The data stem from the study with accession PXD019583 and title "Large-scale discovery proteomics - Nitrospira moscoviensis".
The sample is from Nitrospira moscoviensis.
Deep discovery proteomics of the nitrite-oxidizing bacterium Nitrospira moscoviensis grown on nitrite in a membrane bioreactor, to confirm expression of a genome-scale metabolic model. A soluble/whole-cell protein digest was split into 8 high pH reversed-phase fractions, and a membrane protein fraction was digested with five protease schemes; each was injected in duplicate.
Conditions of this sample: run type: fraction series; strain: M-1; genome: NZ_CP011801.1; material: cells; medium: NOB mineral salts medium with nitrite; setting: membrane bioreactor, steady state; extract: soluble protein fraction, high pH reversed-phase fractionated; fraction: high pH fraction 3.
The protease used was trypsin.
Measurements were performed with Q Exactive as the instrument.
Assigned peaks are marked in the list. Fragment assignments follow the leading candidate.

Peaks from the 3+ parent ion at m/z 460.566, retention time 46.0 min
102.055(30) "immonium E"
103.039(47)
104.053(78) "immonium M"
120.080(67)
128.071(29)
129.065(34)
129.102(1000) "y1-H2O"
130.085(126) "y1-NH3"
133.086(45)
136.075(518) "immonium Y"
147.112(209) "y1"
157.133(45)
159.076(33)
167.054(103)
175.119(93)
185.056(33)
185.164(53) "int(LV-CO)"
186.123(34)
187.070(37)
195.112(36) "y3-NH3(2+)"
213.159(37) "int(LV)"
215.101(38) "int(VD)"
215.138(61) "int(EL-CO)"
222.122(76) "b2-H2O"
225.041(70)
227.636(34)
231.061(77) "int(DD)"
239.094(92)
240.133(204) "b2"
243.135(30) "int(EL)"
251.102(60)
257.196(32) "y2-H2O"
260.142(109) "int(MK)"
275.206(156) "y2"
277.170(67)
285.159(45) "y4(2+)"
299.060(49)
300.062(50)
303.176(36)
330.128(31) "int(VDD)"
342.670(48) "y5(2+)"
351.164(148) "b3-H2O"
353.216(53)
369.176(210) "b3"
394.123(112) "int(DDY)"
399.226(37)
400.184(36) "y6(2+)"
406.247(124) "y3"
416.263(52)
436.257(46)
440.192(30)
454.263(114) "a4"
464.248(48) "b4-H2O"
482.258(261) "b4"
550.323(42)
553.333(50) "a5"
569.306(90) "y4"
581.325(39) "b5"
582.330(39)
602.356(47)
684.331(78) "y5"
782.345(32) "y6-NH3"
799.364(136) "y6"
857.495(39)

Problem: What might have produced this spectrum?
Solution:
* [-17.0265]-QKELVDDYMKK - firm

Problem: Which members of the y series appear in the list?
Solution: y1, y2, y3, y4, y5 and y6.

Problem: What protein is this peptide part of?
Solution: Putative Periplasmic chaperone Skp (NITMOv2_1689, A0A0K2GB62), residues 121 to 131.

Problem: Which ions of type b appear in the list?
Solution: b2, b3, b4 and b5.